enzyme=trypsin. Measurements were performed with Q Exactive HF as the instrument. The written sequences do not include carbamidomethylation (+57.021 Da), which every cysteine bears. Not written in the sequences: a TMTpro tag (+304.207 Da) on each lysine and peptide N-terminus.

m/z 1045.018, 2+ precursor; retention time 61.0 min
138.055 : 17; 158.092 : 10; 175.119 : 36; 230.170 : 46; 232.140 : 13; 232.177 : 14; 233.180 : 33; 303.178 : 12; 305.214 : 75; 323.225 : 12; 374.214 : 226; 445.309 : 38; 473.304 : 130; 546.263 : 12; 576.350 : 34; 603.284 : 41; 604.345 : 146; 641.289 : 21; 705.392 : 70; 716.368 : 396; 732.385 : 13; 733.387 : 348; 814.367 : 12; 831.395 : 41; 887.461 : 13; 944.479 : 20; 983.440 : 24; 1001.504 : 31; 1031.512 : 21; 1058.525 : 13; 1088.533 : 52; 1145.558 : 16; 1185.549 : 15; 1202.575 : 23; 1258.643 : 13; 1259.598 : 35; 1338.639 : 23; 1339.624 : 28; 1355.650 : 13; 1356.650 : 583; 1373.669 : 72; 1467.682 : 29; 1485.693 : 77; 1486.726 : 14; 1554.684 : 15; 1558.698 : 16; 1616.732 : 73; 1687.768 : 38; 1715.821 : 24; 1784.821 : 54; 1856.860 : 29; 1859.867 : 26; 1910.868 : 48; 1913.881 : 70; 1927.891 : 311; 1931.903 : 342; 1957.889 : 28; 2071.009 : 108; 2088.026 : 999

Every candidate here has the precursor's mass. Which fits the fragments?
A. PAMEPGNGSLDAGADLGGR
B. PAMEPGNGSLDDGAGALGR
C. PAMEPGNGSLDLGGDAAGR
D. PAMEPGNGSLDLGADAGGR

The answer is PAMEPGNGSLDLGGDAAGR, option C. The b and y ion matches total 22 for A, 22 for B, 27 for C and 25 for D.

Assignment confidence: 99%
Matched peaks: 158.09: y1-NH3, 175.12: y1, 232.14: y2, 303.18: y3, 305.21: cleaved tag, 374.21: y4, 445.31: a2, 473.30: b2, 546.26: y6, 576.35: a3, 603.28: y7, 604.35: b3, 705.39: a4, 716.37: y8, 733.39: b4, 814.37: y9-NH3, 831.40: y9, 887.46: b6, 944.48: y10, 1001.50: b7, 1031.51: y11, 1058.53: b8, 1088.53: y12, 1145.56: b9, 1185.55: y13-NH3, 1202.58: y13, 1258.64: b10, 1259.60: y14, 1338.64: y15-H2O, 1339.62: y15-NH3, 1355.65: b11-H2O, 1356.65: y15, 1373.67: b11, 1467.68: y16-H2O, 1485.69: y16, 1616.73: y17, 1687.77: y18, 1715.82: b15